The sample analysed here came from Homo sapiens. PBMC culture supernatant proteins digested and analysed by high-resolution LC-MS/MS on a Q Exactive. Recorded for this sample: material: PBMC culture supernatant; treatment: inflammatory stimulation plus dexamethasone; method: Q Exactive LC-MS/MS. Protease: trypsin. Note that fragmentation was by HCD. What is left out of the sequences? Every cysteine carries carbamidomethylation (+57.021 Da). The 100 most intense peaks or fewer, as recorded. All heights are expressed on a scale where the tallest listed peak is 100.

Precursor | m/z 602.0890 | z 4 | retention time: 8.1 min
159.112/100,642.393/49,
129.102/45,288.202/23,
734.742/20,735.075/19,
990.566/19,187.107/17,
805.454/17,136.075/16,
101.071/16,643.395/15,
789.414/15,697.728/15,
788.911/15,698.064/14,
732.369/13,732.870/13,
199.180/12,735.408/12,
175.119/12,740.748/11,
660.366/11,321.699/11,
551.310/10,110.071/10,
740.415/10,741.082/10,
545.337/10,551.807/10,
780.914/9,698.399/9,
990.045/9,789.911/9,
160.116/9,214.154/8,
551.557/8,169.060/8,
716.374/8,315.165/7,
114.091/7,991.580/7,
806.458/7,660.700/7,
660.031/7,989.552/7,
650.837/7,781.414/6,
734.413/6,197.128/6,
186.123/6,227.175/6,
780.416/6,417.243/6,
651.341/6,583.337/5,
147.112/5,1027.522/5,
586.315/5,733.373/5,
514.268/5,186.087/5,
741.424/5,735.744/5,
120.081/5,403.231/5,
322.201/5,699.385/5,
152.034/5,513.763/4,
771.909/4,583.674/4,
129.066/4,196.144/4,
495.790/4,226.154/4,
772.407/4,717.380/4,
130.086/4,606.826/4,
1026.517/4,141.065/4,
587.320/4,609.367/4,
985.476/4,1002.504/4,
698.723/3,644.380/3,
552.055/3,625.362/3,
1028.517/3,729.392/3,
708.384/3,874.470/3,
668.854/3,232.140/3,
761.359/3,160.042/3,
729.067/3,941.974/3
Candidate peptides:
- SVQLTEKRMDKVGKYPKELR - secure
Calculated monoisotopic mass: 2404.3260 Da
Precursor neutral mass: 2404.327 Da
Peaks accounted for: 175.119 y1; 288.202 y2; 417.243 y3; 545.337 y4; 642.393 y5; 321.699 y5^2+; 805.454 y6; 403.231 y6^2+; 990.566 y8; 495.790 y8^2+; 609.367 y10^2+; 583.337 y14^3+; 989.552 y16^2+; 660.031 y16^3+; 697.728 y17^3+; 740.415 y18^3+; 187.107 b2; 315.165 b3; 708.384 b12^2+; 625.362 y5-NH3; 699.385 b12-H2O^2+; 159.112 a2; 186.123 int. GK; 226.154 int. PK; 101.071 immonium Q; 136.075 immonium Y; 160.116 a2 isotope; 322.201 y5^2+ isotope; 583.674 y14^3+ isotope; 643.395 y5 isotope; 660.366 y16^3+ isotope; 660.700 y16^3+ 2nd isotope; 698.064 y17^3+ isotope; 698.399 y17^3+ 2nd isotope; 740.748 y18^3+ isotope; 741.082 y18^3+ 2nd isotope; 806.458 y6 isotope; 990.045 y16^2+ isotope